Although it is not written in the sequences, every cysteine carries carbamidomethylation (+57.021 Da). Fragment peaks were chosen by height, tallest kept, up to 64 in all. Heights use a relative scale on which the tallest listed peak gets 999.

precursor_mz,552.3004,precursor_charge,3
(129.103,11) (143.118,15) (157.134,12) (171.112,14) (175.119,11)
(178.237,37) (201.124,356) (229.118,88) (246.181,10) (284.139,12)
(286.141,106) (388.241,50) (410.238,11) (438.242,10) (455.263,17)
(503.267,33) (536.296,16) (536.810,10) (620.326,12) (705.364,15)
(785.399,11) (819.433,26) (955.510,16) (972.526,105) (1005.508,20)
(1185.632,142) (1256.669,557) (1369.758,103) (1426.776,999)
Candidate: DLGLANVGIALDDRGR 0.99
Molecular formula: C69H119N23O24; Share of listed intensity explained: 92%; Backbone bonds with an ion: 9 of 15; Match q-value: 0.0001; Protein match: Dihydrolipoyl dehydrogenase (LOC113502406, A0A7E5WGD2); Position in protein: 307-322; Taxon: Trichoplusia ni
Peak identities:
internal LG-CO: 143.118
internal LG: 171.112
y1: 175.119
a2: 201.124
b2: 229.118
b3: 286.141
y3: 388.241
y4: 503.267
y10++: 536.296
y12-NH3++: 620.326
y9: 972.526
y11: 1185.632
y12: 1256.669
y13: 1369.758
y14: 1426.776

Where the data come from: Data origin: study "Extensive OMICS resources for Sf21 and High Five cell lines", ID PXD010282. Species in the dataset: Spodoptera frugiperda and Trichoplusia ni. Conditions of this sample: strain: High Five; material: cells; extract: tryptic peptides, high pH reversed-phase prefractionated; method: MaxQuant Andromeda peak list, HCD FTMS. Protease used: trypsin. Peaks come from MaxQuant's processed lists, in which most multiply charged fragments are given as 1+.